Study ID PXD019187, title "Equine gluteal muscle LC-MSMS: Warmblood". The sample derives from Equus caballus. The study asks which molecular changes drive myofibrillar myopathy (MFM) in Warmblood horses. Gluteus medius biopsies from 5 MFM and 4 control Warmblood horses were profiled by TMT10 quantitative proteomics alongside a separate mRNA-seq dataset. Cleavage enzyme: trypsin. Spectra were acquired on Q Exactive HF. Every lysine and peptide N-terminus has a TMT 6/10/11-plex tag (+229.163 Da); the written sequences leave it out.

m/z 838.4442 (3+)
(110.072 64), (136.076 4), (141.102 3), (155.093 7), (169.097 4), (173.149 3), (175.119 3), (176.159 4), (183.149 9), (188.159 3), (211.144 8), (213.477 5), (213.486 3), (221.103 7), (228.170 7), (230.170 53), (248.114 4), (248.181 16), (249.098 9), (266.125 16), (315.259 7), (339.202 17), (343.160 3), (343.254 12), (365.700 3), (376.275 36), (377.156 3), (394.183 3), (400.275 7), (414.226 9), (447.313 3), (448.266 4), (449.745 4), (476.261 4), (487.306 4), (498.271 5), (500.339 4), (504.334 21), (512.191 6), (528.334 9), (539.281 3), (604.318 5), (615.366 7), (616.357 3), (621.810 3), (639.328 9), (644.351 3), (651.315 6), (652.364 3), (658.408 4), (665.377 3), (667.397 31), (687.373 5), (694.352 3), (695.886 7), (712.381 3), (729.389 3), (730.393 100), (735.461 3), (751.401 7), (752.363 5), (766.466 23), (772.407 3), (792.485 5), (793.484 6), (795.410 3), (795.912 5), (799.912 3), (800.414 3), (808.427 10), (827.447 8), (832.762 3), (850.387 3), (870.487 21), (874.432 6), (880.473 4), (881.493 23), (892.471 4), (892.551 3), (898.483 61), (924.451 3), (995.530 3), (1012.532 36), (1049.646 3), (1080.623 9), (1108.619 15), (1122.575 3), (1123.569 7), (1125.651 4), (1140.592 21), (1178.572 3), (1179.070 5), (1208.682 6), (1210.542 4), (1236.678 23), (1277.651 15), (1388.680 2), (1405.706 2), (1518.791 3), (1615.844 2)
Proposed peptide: LGQSDPAPLQHQMDVYQK 0.99
PTMs: only the fixed ones | Calculated monoisotopic mass: 2512.3150 Da | Matched intensity: 80% | Cleavages seen: 17 of 17 | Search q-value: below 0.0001 | Source protein: Transketolase (TKT, A0A9L0SW60) | Protein's organism: Equus caballus | Measured neutral mass: 2512.311 Da
Peak assignments: y1 = 376.275, y2 = 504.334, y3 = 667.397, y4 = 766.466, y5 = 881.493, y6 = 1012.532, y7 = 1140.592, y8 = 1277.651, y8^2+ = 639.328, y9 = 1405.706, y10 = 1518.791, y11 = 1615.844, y11^2+ = 808.427, y13^2+ = 892.471, b1 = 343.254, b2 = 400.275, b3 = 528.334, b4 = 615.366, b5 = 730.393, b6 = 827.447, b7 = 898.483, b8 = 995.530, b9 = 1108.619, b10 = 1236.678, b11^2+ = 687.373, b12^2+ = 751.401, b14^2+ = 874.432, y2-NH3 = 487.306, y7-H2O = 1122.575, y7-NH3 = 1123.569, y9-NH3 = 1388.680, y9-H2O^2+ = 694.352, y11-NH3^2+ = 799.912, b5-H2O = 712.381, b7-H2O = 880.473, a1 = 315.259, a3 = 500.339, a7 = 870.487, a9 = 1080.623, a10 = 1208.682, precursor-NH3^3+ = 832.762, internal-PA-CO = 141.102, internal-PA = 169.097, internal-PL-CO = 183.149, internal-PL = 211.144, internal-QH = 266.125, internal-PLQ = 339.202, internal-QHQ = 394.183, internal-PLQH = 476.261, internal-HQMD = 512.191, internal-PLQHQ = 604.318, internal-PAPLQH = 644.351, imm H = 110.072, imm Y = 136.076, tag ion = 230.170, y11-NH3^2+ 13C = 800.414